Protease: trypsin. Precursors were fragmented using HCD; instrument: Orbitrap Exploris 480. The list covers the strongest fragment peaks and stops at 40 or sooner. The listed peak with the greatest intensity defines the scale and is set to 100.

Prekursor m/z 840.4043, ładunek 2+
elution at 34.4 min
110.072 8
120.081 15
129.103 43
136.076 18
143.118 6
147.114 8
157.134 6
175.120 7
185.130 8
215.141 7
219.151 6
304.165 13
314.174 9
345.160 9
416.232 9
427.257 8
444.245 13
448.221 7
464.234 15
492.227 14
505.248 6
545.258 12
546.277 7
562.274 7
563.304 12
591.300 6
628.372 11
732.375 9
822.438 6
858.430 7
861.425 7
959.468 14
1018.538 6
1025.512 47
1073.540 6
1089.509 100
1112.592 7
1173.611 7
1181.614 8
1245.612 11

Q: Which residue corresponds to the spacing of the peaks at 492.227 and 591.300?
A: The gap is 99.073, which matches valine (V), residue mass 99.068.

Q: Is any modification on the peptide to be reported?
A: Yep: oxidation on M15.

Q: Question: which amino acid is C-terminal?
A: Lysine, K.

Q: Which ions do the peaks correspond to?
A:
  147.114 y1 +K
  448.221 y4 +PM[Oxidation]G
  505.248 y5 +G
  562.274 y6 +G
  732.375 y8 +GL
  861.425 y9 +E
  1089.509 y11 +PM
  545.258 y11^2
  1245.612 y13 +GV
  304.165 b3 +VFG
  492.227 b5 +MG
  591.300 b6 +V
  129.103 y1-H2O
  1025.512 y11-CH4SO
  219.151 a2
  464.234 a5
  563.304 a6
  345.160 int. GMGV
  120.081 Imm-F

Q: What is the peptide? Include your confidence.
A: VFGMGVPMEGLGGPM[Oxidation]GK
Assignment confidence: very strong, 99%
Further peaks fit a co-eluting peptide: ALEIIAKYGEGSLTLTDDPEIAAK [z=3] - b2 185.130, b3 314.174, b4 427.257, y6 628.372, y8 858.430, y9 959.468, y11 1173.611